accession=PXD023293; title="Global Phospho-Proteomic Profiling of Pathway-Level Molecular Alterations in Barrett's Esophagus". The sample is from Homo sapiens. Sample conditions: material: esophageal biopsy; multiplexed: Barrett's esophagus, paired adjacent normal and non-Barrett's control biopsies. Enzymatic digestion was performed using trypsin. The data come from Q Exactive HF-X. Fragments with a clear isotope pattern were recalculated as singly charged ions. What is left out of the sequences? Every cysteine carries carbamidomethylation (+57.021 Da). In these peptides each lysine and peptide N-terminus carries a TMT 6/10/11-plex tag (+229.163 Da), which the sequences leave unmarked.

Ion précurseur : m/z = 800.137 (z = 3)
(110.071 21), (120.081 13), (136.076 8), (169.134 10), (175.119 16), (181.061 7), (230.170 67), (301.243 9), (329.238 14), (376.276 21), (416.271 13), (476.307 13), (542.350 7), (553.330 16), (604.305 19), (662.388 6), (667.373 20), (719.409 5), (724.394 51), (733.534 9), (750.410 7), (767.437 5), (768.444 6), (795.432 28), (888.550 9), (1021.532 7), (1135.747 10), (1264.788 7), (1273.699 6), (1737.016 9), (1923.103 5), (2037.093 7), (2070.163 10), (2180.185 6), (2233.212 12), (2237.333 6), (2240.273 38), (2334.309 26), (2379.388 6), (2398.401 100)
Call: VFWGSQSLETSTIKK
P(correct): 99%
Modified residues: only the fixed ones; Share of listed intensity explained: 47%; Backbone bonds with an ion: 9 of 14; Observed mass: 2397.389 Da; Stretches of unproven order: S5-S7, T10-I13
Peaks accounted for: immonium F at 120.081, intact tag at 230.170, a1 at 301.243, b1 at 329.238, y1 at 376.276, b2 at 476.307, b3 at 662.388, b4 at 719.409, y2 at 733.534, b7 at 1021.532, y6 at 1135.747, y7 at 1264.788, y12 at 1737.016, y13 at 1923.103, y14 at 2070.163, prec at 2398.401